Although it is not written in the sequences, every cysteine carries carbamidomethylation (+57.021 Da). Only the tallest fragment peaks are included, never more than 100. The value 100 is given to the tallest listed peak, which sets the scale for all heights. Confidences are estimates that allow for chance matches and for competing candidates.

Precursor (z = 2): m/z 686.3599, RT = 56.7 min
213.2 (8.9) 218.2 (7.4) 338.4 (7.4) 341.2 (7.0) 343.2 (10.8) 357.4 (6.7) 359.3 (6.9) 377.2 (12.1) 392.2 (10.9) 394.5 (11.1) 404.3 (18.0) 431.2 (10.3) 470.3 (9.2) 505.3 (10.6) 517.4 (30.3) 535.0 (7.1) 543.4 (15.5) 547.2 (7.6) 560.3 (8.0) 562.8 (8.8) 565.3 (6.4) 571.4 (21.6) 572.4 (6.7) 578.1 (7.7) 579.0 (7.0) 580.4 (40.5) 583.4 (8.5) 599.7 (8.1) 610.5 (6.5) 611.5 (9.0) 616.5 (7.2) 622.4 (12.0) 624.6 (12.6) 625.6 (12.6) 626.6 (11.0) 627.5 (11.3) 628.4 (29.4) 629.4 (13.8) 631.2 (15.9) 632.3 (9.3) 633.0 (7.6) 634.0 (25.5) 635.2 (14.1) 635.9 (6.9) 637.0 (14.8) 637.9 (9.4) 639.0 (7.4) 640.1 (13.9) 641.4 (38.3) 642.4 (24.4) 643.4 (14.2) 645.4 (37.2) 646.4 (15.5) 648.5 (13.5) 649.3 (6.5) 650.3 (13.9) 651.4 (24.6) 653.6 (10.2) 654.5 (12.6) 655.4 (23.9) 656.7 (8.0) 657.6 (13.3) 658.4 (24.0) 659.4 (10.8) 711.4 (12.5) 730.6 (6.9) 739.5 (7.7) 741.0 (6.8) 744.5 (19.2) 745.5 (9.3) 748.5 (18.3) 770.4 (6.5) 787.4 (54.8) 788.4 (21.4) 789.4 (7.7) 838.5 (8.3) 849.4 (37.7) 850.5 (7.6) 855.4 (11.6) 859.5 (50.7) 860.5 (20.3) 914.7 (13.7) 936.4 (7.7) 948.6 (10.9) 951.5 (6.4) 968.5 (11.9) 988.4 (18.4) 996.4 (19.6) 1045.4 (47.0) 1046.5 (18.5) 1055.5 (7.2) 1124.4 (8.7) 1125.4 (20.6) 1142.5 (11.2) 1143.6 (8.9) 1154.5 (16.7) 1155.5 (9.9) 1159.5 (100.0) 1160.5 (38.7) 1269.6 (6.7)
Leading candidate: VINGEDVQLGEAK
Conf.: almost certain, 99%
Modifications: none; Theoretical neutral mass: 1370.7042 Da; Error: +0.8 ppm; Matched intensity: 38%; Bond coverage: 10 of 12; Observed mass: 1370.705 Da; Residues whose order the peaks leave open: G10-E11, A12-K13
What each peak is: b2 213.2; y2 218.2; y4 404.3; y5 517.4; y11²⁺ 580.4; b6 or y6-NH3 628.4; y12²⁺ 637.0; y6 645.4; y6+i 646.4; y7 744.5; y7+i 745.5; b8-NH3 838.5; b8 855.4; y8 859.5; y8+i 860.5; b9-NH3 951.5; b9 968.5; y9 988.4; y10 1045.4; y10+i 1046.5; b11 1154.5; b11+i 1155.5; y11 1159.5; y11+i 1160.5

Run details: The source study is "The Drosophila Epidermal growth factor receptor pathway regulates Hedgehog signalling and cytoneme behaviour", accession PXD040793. The sample originates from Drosophila melanogaster. Enzyme used for proteolysis: trypsin. Instrument: LTQ Orbitrap Velos; fragmentation: CID. MS2 resolution: low (0.5 m/z tolerance).